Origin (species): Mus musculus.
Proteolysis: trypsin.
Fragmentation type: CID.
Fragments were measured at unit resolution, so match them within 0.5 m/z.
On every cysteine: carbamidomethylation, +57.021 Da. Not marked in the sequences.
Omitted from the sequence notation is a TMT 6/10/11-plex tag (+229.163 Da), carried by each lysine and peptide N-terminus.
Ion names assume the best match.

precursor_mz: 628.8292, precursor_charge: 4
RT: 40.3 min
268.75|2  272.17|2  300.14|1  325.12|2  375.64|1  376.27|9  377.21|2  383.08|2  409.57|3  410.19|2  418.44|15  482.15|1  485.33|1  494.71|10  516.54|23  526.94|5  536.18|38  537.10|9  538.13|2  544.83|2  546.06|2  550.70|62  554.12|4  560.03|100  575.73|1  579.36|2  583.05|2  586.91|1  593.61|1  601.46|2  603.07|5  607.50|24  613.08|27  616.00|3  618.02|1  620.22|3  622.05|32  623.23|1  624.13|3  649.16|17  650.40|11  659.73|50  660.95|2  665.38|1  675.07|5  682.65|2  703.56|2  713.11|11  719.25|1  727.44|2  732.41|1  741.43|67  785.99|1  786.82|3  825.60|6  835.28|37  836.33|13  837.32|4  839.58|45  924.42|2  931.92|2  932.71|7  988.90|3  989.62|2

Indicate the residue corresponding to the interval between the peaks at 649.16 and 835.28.
Measured gap 186.12 versus residue mass 186.08: a match to tryptophan (W).

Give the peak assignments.
376.27 y1, 377.21 y1 iso1, 418.44 y4^2, 494.71 b11^3, 516.54 y6^2, 536.18 y2, 537.10 y2 iso1, 550.70 y11^3, 560.03 b13^3, 607.50 y13-H2O^3 or y13-NH3^3, 622.05 b14^3, 649.16 y3, 659.73 b15^3, 675.07 b4, 713.11 b16^3, 741.43 b11^2, 825.60 y11^2, 835.28 y4, 836.33 y4 iso1, 839.58 b13^2, 988.90 b15^2

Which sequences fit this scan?
CGVETSNNRPHPVWLCK
ID confidence: 99%

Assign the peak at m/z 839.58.
The peak at m/z 839.58 is assigned to b13^2, which represents the first 13 residues (CGVETSNNRPHPV), charge 2+.